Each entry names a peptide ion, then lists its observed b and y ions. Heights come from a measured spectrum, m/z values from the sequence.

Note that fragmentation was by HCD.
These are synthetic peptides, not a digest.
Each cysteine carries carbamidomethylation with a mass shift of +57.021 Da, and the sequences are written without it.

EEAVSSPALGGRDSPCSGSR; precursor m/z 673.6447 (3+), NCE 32
[175.119,3] (y1)
[259.092,10] (b2)
[330.130,11] (b3)
[568.249,7] (y11++)
[624.791,2] (y12++)
[660.310,4] (y13++)
[663.288,2] (y6)
[708.836,41] (y14++)
[750.320,6] (y7)
[752.352,24] (y15++)
[795.868,100] (y16++)
[845.402,24] (y17++)
[880.921,28] (y18++)

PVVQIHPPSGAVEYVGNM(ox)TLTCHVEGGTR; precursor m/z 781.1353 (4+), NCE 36
[175.119,29] (y1)
[197.128,79] (b2)
[296.197,13] (b3)
[378.193,9] (y7++)
[390.210,59] (y4)
[424.255,31] (b4)
[458.209,10] (y8++)
[478.272,14] (b9++)
[506.782,7] (b10++)
[508.733,12] (y9++)
[519.252,49] (y5)
[537.340,26] (b5)
[542.301,35] (b11++)
[591.835,27] (b12++)
[615.798,8] (y11++)
[618.321,47] (y6)
[656.356,31] (b13++)
[674.398,30] (b6)
[689.316,8] (y12++)
[755.379,43] (y7)
[774.848,27] (y14++)
[784.363,8] (y22+++)
[824.383,12] (y15++)
[915.410,57] (y8)
[970.435,8] (y17++)
[1016.458,100] (y9)
[1083.595,28] (b11)
[1129.542,30] (y10)
[1182.663,9] (b12)
[1224.568,8] (y23++)
[1230.590,22] (y11)
[1311.706,14] (b13)

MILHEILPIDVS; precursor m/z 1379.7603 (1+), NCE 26
[495.275,7] (b4)
[530.282,4] (y5)
[624.317,30] (b5)
[643.366,3] (y6)
[737.401,62] (b6)
[850.486,100] (b7)
[947.538,2] (b8)
[1022.552,4] (y9)
[1060.622,11] (b9)
[1175.649,15] (b10)
[1274.718,22] (b11)

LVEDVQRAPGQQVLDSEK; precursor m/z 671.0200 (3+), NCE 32
[147.113,39] (y1)
[213.160,41] (b2)
[363.187,39] (y3)
[457.229,7] (b4)
[478.214,27] (y4)
[591.298,43] (y5)
[664.352,13] (y12++)
[690.367,13] (y6)
[728.381,22] (y13++)
[777.915,26] (y14++)
[835.429,47] (y15++)
[899.950,100] (y16++)
[949.484,27] (y17++)
[1100.558,17] (y10)

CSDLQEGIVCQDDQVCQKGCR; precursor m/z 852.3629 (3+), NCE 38
[175.119,49] (y1)
[248.070,32] (b2)
[363.097,100] (b3)
[392.171,47] (y3)
[520.266,29] (y4)
[808.355,59] (y6)
[907.424,23] (y7)
[1035.482,42] (y8)
[1150.509,20] (y9)
[1265.536,23] (y10)
[1553.625,30] (y12)
[1652.694,17] (y13)

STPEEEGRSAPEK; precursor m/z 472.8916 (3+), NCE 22
[147.113,1] (y1)
[189.087,15] (b2)
[372.704,1] (y7++)
[373.208,1] (y3)
[437.225,1] (y8++)
[501.746,1] (y9++)
[531.277,1] (y5)
[566.267,2] (y10++)
[614.794,100] (y11++)
[635.781,1] (b12++)
[665.318,1] (y12++)
[744.400,1] (y7)
[1002.485,1] (y9)

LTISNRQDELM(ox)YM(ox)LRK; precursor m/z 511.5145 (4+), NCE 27
[147.113,4] (y1)
[215.139,17] (b2)
[303.214,1] (y2)
[363.702,1] (y5++)
[416.298,1] (y3)
[437.220,2] (y6++)
[464.746,1] (b8++)
[493.762,4] (y7++)
[505.587,3] (y11+++)
[529.267,1] (b9++)
[543.601,3] (y12+++)
[558.283,3] (y8++)
[563.333,2] (y4)
[572.612,29] (y13+++)
[610.306,100] (y14+++)
[632.982,1] (b15+++)
[643.989,65] (y15+++)
[726.397,5] (y5)
[814.898,1] (y12++)
[858.414,10] (y13++)
[873.432,2] (y6)
[986.516,1] (y7)
[1057.527,1] (b9)